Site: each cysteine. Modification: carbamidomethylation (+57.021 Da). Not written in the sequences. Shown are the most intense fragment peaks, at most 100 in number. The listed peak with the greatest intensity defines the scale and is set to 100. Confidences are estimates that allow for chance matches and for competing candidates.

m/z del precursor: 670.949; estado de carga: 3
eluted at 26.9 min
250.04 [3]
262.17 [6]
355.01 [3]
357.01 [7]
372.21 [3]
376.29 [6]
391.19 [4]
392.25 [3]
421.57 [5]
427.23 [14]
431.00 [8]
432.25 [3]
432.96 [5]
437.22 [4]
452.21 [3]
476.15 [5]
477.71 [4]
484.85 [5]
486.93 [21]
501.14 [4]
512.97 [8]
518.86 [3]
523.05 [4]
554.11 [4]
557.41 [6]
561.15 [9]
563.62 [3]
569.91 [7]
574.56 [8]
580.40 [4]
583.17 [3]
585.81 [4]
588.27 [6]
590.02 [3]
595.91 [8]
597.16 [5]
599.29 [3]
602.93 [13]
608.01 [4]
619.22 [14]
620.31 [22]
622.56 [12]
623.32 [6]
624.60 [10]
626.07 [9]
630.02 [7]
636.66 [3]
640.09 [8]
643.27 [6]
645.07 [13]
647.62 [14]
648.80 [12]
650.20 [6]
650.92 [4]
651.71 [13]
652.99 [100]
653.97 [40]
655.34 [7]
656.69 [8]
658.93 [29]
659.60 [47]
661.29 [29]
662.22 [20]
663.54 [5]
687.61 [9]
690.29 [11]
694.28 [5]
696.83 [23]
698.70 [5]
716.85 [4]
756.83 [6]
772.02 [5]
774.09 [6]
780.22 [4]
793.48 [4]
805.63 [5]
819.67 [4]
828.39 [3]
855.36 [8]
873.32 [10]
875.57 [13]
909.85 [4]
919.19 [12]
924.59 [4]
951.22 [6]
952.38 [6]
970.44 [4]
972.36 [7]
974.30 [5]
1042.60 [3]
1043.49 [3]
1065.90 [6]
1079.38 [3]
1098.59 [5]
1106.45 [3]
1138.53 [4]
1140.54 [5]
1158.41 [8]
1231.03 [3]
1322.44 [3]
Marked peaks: 262.17 y2; 376.29 y3; 427.23 y7(2+); 486.93 b9(2+); 569.91 y10(2+); 619.22 y5; 661.29 b12(2+); 690.29 y6; 696.83 b13(2+); 774.09 b7; 855.36 y15(2+) or b8-H2O; 873.32 b8; 875.57 b16(2+); 919.19 b17(2+); 972.36 b9; 1138.53 y10; 1158.41 b11
Match: EGDNDENVVADYADQNSR (confidence 90%)
Modified residues: none | Chemical formula: C79H119N25O37 | Calculated monoisotopic mass: 2009.8199 Da | Bonds covered: 9 of 17 | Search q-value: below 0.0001 | Taxon: Eubacterium limosum | Residues the ladder does not order: E1-N7, A10-D11, D14-Q15

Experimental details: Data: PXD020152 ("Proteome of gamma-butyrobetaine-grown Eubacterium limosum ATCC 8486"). The biological source of the sample is Eubacterium limosum. Recorded for this sample: strain: ATCC 8486; genome: CP019962.1; material: cells; treatment: gamma-butyrobetaine as growth substrate; dose: 50 mM; medium: defined anaerobic low salt medium. The sample was digested using trypsin. Instrument = Orbitrap Fusion. Fragment m/z values are accurate only to about 0.5.